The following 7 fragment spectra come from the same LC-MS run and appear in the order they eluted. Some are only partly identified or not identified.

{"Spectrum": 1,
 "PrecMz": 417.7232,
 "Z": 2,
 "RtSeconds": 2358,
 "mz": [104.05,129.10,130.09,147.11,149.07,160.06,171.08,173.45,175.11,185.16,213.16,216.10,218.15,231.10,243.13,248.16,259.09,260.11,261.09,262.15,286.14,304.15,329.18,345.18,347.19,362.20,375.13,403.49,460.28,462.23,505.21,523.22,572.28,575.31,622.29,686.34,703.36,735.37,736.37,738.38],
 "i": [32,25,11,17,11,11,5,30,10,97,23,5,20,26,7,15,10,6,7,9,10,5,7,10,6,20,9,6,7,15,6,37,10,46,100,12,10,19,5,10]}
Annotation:
622.29  y5
185.16  a2
523.22  y4
129.10  y1-H2O
213.16  b2
362.20  y3
735.37  y6
147.11  y1
248.16  y2
130.09  y1-NH3
345.18  y3-NH3
375.13  internal VC[Carboxymethyl]N
261.09  internal VC[Carboxymethyl]
505.21  y4-H2O
216.10  internal NT
Proposed sequence: VIVC[Carboxymethyl]NTK 99%

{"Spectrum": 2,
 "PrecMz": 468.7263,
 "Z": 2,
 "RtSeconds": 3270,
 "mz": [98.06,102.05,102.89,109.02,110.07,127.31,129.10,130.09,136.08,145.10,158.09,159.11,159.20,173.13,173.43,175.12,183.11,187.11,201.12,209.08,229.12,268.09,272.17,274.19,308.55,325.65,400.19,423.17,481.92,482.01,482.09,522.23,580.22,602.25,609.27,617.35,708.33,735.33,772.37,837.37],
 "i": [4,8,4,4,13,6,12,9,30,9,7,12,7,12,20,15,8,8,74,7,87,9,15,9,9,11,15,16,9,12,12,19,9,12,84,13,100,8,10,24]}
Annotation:
708.33  y6
229.12  b2
609.27  y5
201.12  a2
837.37  y7
522.23  y4
423.17  y3
175.12  y1
159.11  internal VS-CO
102.05  imm(E)
187.11  internal VS
158.09  y1-NH3
Proposed sequence: VEVSVSC[Carboxymethyl]R 99%

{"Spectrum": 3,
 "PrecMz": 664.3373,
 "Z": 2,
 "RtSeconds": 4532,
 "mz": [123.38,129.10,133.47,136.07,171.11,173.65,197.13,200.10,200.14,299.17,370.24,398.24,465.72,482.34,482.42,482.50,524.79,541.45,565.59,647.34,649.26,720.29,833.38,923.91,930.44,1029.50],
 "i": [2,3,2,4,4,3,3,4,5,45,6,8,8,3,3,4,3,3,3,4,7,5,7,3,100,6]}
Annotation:
930.44  y8
299.17  b3
398.24  b4
465.72  y8(2+)
833.38  y7
649.26  y5
1029.50  y9
370.24  a4
720.29  y6
171.11  b2
200.10  internal AQ
197.13  internal VP
Proposed sequence: VAQVPLAPEC[Carboxymethyl]SR 99%

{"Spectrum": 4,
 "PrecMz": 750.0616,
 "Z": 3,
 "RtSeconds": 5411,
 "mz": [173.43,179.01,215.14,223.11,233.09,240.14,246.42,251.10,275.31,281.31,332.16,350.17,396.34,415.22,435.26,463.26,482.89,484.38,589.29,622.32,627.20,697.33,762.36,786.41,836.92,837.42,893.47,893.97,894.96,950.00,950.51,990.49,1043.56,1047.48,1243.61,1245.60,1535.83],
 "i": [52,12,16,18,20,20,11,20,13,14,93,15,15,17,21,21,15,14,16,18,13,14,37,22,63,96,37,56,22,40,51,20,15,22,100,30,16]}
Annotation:
1243.61  y12
837.42  y16(2+)+i
332.16  b3-H2O
836.92  y16(2+)
893.97  y17(2+)+i
950.51  y18(2+)+i
950.00  y18(2+)
762.36  y7
893.47  y17(2+)
786.41  y15(2+)
1047.48  y10
435.26  a4
463.26  b4
233.09  b2-H2O
251.10  b2
990.49  y9
223.11  a2
622.32  y12(2+)
415.22  internal ITAE
215.14  internal IT
350.17  b3
Proposed sequence: YSVLITAEKPVGDLSSPNETK 90%

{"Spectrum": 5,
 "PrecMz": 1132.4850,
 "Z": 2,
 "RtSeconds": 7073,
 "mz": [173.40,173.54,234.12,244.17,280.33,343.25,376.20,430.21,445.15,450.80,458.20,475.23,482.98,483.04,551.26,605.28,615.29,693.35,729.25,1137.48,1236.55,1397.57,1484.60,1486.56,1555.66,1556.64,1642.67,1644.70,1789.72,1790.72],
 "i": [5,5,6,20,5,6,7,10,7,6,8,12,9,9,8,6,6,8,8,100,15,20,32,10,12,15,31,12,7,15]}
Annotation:
1137.48  y10
1484.60  y13
1642.67  y15
1397.57  y12
244.17  y2
1236.55  y11
1790.72  y16+i
475.23  b5
693.35  y6
458.20  b5-NH3
1789.72  y16
605.28  b6-NH3
Proposed sequence: AAANFFSASC[Carboxymethyl]VPC[Carboxymethyl]ADQSSFPK 90%

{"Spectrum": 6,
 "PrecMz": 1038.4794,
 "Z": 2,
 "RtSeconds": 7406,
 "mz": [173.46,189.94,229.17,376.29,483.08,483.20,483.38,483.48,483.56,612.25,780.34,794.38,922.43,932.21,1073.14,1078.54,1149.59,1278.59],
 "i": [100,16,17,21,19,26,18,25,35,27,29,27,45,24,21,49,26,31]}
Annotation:
1078.54  y11
922.43  y9
1278.59  y13
780.34  b7-H2O
794.38  y8
612.25  b5
1149.59  y12
483.20  b4
Proposed sequence: [Gln->pyro-Glu]-QEELESVEAGVQGGAFEGTR 90%

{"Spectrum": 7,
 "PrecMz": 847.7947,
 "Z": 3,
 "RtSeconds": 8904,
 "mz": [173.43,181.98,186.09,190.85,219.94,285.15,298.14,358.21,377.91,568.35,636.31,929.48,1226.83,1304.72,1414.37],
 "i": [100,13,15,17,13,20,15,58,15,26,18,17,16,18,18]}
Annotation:
358.21  y3
568.35  y5
285.15  b3
186.09  b2
Proposed sequence: ANVVSTVLPYFDLVNQNVPIPNK 60%; else other 40%

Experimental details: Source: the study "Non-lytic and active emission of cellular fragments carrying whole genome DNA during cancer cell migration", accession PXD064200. The sample material stems from Mus musculus. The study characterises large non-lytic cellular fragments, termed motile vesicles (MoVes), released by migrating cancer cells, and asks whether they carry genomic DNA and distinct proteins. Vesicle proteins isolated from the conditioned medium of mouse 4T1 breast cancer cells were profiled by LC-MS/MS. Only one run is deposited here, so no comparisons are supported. EV proteins from 200 ml conditioned medium; 20 µg in-gel stacking, DTT reduction, alkylation, trypsin; C18 nanoLC 3 h gradient; Orbitrap Fusion DDA, MS1 120k, HCD 15k, top speed. Enzyme used for proteolysis: trypsin. Measurements were performed with Orbitrap Fusion as the instrument.